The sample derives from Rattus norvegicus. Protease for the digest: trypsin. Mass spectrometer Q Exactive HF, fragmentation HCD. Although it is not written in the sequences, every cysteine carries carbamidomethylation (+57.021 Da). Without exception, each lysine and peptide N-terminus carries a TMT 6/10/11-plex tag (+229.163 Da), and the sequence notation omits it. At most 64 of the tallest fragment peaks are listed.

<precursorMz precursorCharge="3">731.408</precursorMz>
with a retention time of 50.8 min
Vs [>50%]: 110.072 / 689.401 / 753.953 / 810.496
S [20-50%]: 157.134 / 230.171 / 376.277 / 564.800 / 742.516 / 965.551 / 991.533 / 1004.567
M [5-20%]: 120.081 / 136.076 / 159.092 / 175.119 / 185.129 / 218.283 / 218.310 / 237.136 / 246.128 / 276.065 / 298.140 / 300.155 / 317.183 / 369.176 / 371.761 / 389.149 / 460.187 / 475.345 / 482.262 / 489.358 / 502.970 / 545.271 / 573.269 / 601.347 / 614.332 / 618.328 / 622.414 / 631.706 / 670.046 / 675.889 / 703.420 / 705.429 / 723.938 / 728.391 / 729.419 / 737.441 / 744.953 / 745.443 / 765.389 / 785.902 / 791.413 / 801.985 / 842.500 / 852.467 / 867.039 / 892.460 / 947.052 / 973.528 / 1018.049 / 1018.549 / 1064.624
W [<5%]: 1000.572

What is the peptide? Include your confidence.
GLEFDTVHVLDDFVK
Certainty: 0.99
Other possibilities: -

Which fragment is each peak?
{"376.277": "y(1)", "475.345": "y(2)", "622.414": "y(3)", "737.441": "y(4)", "852.467": "y(5)", "965.551": "y(6)", "1064.624": "y(7)", "601.347": "y(8)^2+", "791.413": "b(5)", "892.460": "b(6)", "991.533": "b(7)", "564.800": "b(8)^2+", "614.332": "b(9)^2+", "728.391": "b(11)^2+", "785.902": "b(12)^2+", "973.528": "b(7)-H2O", "110.072": "imm. H", "120.081": "imm. F", "230.171": "intact tag"}

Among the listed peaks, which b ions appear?
b5, b6, b7, b8, b9, b11 and b12.

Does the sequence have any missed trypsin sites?
Missed sites: 0.

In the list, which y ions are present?
y1, y2, y3, y4, y5, y6, y7 and y8.

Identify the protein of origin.
F-box DNA helicase 1 (Fbh1, A6JLR6), residues 876 to 890.